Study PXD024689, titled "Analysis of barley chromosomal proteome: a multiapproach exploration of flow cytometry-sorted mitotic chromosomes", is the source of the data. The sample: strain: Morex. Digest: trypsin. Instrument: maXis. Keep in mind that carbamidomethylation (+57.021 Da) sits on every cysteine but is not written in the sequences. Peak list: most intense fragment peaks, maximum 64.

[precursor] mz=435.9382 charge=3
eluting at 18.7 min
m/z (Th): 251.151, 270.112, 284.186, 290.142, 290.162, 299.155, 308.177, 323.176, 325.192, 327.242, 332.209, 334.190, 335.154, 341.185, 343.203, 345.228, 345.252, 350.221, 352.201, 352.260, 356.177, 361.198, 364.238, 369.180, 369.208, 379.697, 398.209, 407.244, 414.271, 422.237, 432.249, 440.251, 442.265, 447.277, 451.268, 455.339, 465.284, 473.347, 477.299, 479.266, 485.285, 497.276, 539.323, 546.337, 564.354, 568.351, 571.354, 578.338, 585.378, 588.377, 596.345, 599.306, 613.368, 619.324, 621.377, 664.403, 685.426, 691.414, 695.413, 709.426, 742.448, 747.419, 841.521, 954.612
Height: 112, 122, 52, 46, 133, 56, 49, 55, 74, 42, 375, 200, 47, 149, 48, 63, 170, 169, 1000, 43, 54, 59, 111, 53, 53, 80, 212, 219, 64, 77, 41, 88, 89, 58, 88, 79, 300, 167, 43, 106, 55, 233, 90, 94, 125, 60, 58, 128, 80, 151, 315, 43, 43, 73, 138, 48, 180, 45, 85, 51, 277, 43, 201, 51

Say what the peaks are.
y3 +VVK	345.25
y4 +K	473.35
y5 +D	588.38
y6 +P	685.43
y7 +G	742.45
y8 +V	841.52
y9 +I	954.61
y10 2+ +H	546.34
b3 +TLH	352.20
b4 +I	465.28
b5 +V	564.35
b6 +G	621.38
y3-H2O	327.24
y4-H2O	455.34
y5-NH3	571.35
b3-H2O	334.19
b4-H2O	447.28
int(LH)	251.15
int(GPD)	270.11
int(PDK)	341.19
int(DKV)	343.20
int(HIV)	350.22
int(LHI)	364.24
int(VGPD)	369.18
int(GPDK)	398.21
int(HIVG)	407.24
int(PDKV)	440.25
int(PDKVV)	539.32

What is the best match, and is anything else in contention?
1) TLHIVGPDKVVK: 99%

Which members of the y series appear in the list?
y3, y4, y5, y6, y7, y8, y9 and y10.

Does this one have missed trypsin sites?
Cleavage did not occur after K9; the total is 1.